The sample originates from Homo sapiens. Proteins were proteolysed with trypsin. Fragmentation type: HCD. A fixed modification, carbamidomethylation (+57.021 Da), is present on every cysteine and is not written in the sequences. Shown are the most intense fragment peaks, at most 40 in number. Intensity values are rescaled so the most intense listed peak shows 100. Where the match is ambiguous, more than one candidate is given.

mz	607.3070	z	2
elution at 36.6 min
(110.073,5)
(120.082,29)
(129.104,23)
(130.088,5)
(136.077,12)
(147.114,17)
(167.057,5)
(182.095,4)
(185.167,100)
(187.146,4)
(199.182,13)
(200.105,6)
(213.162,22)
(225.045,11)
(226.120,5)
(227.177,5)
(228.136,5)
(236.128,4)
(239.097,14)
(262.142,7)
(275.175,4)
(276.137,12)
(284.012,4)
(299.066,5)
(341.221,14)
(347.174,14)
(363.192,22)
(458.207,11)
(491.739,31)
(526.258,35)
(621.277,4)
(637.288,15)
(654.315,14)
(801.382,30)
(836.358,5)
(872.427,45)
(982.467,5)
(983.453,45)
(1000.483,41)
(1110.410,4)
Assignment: LVQAFQYTDK via the M+1 peak (prob. 90%)
Mods: none
Explained intensity: 84%
Source protein: Peroxiredoxin-4 (PRDX4, Q13162)
Position in protein: 231-240
Organism: Homo sapiens
Peaks accounted for:
mz,ion
120.082,imm(F)
129.104,y1-H2O
130.088,y1-NH3
136.077,imm(Y)
147.114,y1
185.167,a2
200.105,QA internal
213.162,b2
228.136,VQ internal
262.142,y2
276.137,FQ internal
341.221,b3
347.174,QAF internal
363.192,y3
491.739,y8-H2O++
526.258,y4
637.288,y5-NH3
654.315,y5
801.382,y6
872.427,y7
982.467,y8-H2O
983.453,y8-NH3
1000.483,y8